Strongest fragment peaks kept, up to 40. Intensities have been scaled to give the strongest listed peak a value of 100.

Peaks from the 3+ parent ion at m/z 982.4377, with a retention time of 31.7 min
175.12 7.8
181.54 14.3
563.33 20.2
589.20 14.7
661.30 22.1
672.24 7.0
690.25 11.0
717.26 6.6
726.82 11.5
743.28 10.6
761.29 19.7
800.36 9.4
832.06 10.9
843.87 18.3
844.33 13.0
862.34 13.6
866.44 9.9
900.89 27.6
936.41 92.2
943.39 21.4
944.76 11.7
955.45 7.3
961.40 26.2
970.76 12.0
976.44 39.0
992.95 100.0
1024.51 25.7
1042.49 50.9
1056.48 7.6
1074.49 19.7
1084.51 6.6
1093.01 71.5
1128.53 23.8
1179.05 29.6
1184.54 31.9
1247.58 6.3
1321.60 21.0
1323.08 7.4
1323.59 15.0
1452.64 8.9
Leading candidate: NSVC[Trioxidation]HTATVIANSFMHC[Carbamidomethyl]GTTSDQFLR, probability 90%
Modified residues: trioxidation on C4 and carbamidomethylation on C17; Calculated mass: 2944.2902 Da; Explained intensity: 93%; Cleavages seen: 18 of 25; Protein: 26S proteasome non-ATPase regulatory subunit 1 (PSMD1, Q99460); Position in protein: 362-387; Precursor neutral mass: 2944.291 Da; Order not shown by the fragments: N1-V3, G18-T19, T20-D22, Q23-L25
Explained peaks:
175.12 7.8 "y1"
181.54 14.3 "?"
563.33 20.2 "y4"
589.20 14.7 "b5"
661.30 22.1 "y11++"
672.24 7.0 "b6-H2O"
690.25 11.0 "b6"
717.26 6.6 "?"
726.82 11.5 "y12++"
743.28 10.6 "b7-H2O"
761.29 19.7 "b7"
800.36 9.4 "y13++"
832.06 10.9 "?"
843.87 18.3 "y14++"
844.33 13.0 "b8-H2O"
862.34 13.6 "b8"
866.44 9.9 "y7"
900.89 27.6 "y15++"
936.41 92.2 "y16++"
943.39 21.4 "b9-H2O"
944.76 11.7 "?"
955.45 7.3 "?"
961.40 26.2 "b9"
970.76 12.0 "?"
976.44 39.0 "precursor-H2O+++"
992.95 100.0 "y17++"
1024.51 25.7 "y9"
1042.49 50.9 "y18++"
1056.48 7.6 "b10-H2O"
1074.49 19.7 "b10"
1084.51 6.6 "y19-NH3++"
1093.01 71.5 "y19++"
1128.53 23.8 "y20++"
1179.05 29.6 "y21++"
1184.54 31.9 "y10"
1247.58 6.3 "y22++"
1321.60 21.0 "y11"
1323.08 7.4 "y23++"
1323.59 15.0 "y23++ M+1"
1452.64 8.9 "y12"

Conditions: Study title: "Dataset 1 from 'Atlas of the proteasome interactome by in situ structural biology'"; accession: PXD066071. Organism: Homo sapiens. The proteins underwent trypsin digestion. MS/MS acquired on Orbitrap Eclipse.